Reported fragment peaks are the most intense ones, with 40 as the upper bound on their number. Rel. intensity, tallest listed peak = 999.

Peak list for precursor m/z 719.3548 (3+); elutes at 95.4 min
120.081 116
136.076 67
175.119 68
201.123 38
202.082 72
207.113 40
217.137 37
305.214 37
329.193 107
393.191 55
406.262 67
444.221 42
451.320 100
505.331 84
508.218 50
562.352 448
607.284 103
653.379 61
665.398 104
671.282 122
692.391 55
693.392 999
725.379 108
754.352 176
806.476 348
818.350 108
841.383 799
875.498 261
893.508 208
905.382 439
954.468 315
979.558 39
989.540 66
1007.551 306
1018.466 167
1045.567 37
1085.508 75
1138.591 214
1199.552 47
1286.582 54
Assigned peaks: {"175.119": "y1 +R", "393.191": "y3 +M[Oxidation]A", "508.218": "y4 +D", "671.282": "y5 +Y", "818.350": "y6 +F", "905.382": "y7 +S", "1018.466": "y8 +I", "406.262": "b1 +[TMTpro]-T", "505.331": "b2 +V", "562.352": "b3 +G", "693.392": "b4 +M", "806.476": "b5 +L", "893.508": "b6 +S", "1007.551": "b7 +N", "1138.591": "b8 +M", "329.193": "y3-CH4SO", "444.221": "y4-CH4SO", "607.284": "y5-CH4SO", "754.352": "y6-CH4SO", "841.383": "y7-CH4SO", "954.468": "y8-CH4SO", "1085.508": "y9-CH4SO", "1199.552": "y10-CH4SO", "1286.582": "y11-CH4SO", "875.498": "b6-H2O", "989.540": "b7-H2O", "665.398": "a4", "979.558": "a7", "201.123": "internal LS", "202.082": "internal SN", "120.081": "Imm-F", "136.076": "Imm-Y", "305.214": "tag ion"}
Interpretation: [TMTpro]-TVGMLSNMISFYDM[Oxidation]AR
Match probability: 0.99
Other contenders: -
Monoisotopic mass: 2155.0437 Da
Cleavages seen: 14 of 15
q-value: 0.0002
Species: Rattus norvegicus
Observed mass: 2155.043 Da

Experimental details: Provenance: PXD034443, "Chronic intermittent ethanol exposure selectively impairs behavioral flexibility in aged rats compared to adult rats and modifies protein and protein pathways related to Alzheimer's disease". Taxon: Rattus norvegicus. Sample details: material: hippocampus; time: young adult (8 weeks old at start); tmt mix: ethanol gavage and water gavage rats; fraction: 17. Digestion: trypsin. These spectra were measured on Q Exactive HF.